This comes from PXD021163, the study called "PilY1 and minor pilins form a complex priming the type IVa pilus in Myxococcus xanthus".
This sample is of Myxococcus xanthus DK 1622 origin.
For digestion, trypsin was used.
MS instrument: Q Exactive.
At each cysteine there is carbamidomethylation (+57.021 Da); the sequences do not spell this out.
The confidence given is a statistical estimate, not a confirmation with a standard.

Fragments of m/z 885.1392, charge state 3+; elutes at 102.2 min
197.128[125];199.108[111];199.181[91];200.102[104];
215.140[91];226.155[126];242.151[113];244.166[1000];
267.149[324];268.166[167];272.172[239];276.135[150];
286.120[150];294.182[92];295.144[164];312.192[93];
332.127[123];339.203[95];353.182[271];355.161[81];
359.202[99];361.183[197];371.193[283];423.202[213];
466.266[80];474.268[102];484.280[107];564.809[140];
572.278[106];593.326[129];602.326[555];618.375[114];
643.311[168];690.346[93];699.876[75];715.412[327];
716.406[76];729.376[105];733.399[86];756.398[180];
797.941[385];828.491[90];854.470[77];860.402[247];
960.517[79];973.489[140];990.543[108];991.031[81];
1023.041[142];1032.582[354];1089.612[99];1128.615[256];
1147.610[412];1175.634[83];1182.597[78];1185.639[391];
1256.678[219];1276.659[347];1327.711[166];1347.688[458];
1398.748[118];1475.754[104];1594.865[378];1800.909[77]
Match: ATMPTLMEALPVAAAGPANLDAFKPR
Match confidence: very likely
Modifications: none
Molecular formula: C118H193N31O34S2
Theoretical neutral mass: 2652.3768 Da
Precursor mass error: +7.2 ppm
Share of listed intensity explained: 37%
Protein's organism: Myxococcus xanthus
Order taken from the database: A1-M3, P4-A9, P11-V12, P17-A18, N19-L20, A22-K24, P25-R26
Peak assignments: 272.172 (y2 +PR) | 618.375 (y5 +AFK) | 733.399 (y6 +D) | 960.517 (y8 +NL) | 1128.615 (y10 +PA) | 564.809 (y10^2+) | 1185.639 (y11 +G) | 593.326 (y11^2+) | 1256.678 (y12 +A) | 1327.711 (y13 +A) | 1398.748 (y14 +A) | 699.876 (y14^2+) | 1594.865 (y16 +PV) | 797.941 (y16^2+) | 854.470 (y17^2+ +L) | 1175.634 (y23^2+) | 286.120 (b3-H2O) | 1182.597 (b24-H2O^2+) | 276.135 (a3) | 200.102 (internal AAG) | 242.151 (internal VAA) | 268.166 (internal PVA) | 294.182 (internal PTL-H2O) | 312.192 (internal PTL) | 332.127 (internal MEA) | 339.203 (internal PVAA) | 572.278 (internal PTLME) | 643.311 (internal PTLMEA)
Probably co-isolated: FFQAEDFGLIGAIADR (2+, m/z 885.45): 295.144 (b2) | 361.183 (y3) | 423.202 (b3) | 474.268 (y4) | 602.326 (y6) | 715.412 (y7) | 828.491 (y8) | 1032.582 (y10) | 1147.610 (y11) | 1276.659 (y12) | 1347.688 (y13) | 1475.754 (y14)